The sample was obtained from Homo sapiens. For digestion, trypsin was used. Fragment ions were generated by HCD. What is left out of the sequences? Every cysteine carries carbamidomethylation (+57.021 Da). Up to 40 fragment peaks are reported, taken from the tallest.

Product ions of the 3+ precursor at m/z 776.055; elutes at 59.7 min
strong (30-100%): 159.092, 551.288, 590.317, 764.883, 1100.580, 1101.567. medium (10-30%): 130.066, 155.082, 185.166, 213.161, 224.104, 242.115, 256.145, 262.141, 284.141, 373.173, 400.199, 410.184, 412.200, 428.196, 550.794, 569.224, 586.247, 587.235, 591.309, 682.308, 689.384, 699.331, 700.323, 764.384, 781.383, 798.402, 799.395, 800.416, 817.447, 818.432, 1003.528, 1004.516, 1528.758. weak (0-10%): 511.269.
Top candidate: IVN(deam)GEDAVPGSWPWQVSLQDK (75%) / IVNGEDAVPGSWPWQ(deam)VSLQDK (15%)
Measured neutral mass: 2325.143 Da
Fragment ions under the best match:
* 262.141 = y2
* 590.317 = y5
* 689.384 = y6
* 817.447 = y7
* 1003.528 = y8
* 1100.580 = y9
* 550.794 = y9^2
* 764.384 = y13^2
* 213.161 = b2
* 700.323 = b7
* 799.395 = b8
* 373.173 = y3-NH3
* 800.416 = y7-NH3
* 682.308 = b7-H2O
* 781.383 = b8-H2O
* 185.166 = a2
* 155.082 = int(PG)
* 224.104 = int(PGS-H2O)
* 242.115 = int(PGS)
* 256.145 = int(WP-CO)
* 284.141 = int(WP)
* 412.200 = int(PWQ)
* 428.196 = int(PGSW)
* 511.269 = int(PWQV)
* 159.092 = immonium W